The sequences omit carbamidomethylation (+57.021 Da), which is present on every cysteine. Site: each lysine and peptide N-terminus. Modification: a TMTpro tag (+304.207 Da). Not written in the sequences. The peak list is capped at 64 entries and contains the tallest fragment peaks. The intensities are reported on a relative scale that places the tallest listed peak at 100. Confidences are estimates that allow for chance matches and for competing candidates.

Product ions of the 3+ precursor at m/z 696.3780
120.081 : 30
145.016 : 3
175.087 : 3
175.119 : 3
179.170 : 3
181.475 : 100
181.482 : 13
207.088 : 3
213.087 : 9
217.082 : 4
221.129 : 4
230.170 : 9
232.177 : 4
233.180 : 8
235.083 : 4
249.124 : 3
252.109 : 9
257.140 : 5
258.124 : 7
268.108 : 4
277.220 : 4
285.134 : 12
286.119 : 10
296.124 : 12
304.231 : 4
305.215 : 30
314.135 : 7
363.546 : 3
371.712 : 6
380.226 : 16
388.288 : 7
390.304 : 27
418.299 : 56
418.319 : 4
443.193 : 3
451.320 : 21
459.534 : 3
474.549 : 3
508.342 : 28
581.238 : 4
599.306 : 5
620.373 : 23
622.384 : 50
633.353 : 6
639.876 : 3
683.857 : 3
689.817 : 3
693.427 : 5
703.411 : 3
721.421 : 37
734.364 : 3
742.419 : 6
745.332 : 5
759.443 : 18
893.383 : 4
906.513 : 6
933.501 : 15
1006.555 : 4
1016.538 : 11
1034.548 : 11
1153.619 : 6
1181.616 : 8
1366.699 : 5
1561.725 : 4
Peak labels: 418.30 -> b1; 622.38 -> y3; 721.42 -> b3; 305.22 -> intact tag; 120.08 -> imm. F; 508.34 -> y2; 390.30 -> a1; 620.37 -> b2; 451.32 -> y1; 759.44 -> y4; 380.23 -> y4++; 933.50 -> b5; 296.12 -> TPD-H2O internal; 285.13 -> FH internal; 1034.55 -> b6; 1016.54 -> b6-H2O; 252.11 -> HN internal; 213.09 -> PD internal; 1181.62 -> b7; 314.14 -> TPD internal; 742.42 -> y4-NH3; 371.71 -> y4-NH3++; 906.51 -> y5; 1153.62 -> a7; 257.14 -> FH-CO internal; 1366.70 -> y9; 693.43 -> a3; 745.33 -> PDTFFH internal; 217.08 -> DT internal; 221.13 -> TF-CO internal; 1006.56 -> a6; 249.12 -> TF internal; 703.41 -> b3-H2O; 683.86 -> y9++
Possible sequences:
1) IW[Oxidation]TPDTFFHNGK (confidence 0.90)
Molecular formula: C86[13C]14H145N19[15N]4O25
Calculated monoisotopic mass: 2086.1133 Da
Precursor mass error: -0.5 ppm

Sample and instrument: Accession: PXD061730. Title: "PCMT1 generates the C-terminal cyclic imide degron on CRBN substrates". Species in the dataset: Homo sapiens and Mus musculus. Recorded for this sample: run type: fraction series; material: hippocampus; tmt channels: wild type and Crbn knockout mice (4 each); fraction: 10. enzyme=trypsin. Peptides were fragmented with HCD and the spectra were recorded on Orbitrap Eclipse.